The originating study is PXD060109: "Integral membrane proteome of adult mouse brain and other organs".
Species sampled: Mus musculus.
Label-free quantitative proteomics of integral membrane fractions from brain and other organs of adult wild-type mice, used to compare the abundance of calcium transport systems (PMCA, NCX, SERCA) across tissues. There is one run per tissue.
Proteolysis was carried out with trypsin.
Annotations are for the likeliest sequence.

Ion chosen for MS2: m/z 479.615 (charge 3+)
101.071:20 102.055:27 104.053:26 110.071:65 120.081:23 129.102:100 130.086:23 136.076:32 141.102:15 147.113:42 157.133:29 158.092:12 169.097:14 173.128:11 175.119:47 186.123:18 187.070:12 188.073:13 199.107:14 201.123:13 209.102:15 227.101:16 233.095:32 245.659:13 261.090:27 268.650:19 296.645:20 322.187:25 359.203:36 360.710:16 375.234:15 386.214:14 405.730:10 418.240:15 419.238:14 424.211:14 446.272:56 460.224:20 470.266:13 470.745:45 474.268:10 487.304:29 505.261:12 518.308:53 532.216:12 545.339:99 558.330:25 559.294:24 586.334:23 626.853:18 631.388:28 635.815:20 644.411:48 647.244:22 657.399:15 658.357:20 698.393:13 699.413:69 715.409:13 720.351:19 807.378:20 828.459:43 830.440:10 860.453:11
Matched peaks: y5 (545.339) | imm H (110.071) | y4 (446.272) | y6 (644.411) | y1 (175.119) | a2 (157.133) | y11^2+ (558.330) | b3 (322.187) | y12^2+ (626.853) | y12^3+ (418.240) | y3 (375.234) | y1-NH3 (158.092)
Best hit: ALHASGAK(+57.02)VVAVTR, more likely than not, 70%
Observed mass: 1435.823 Da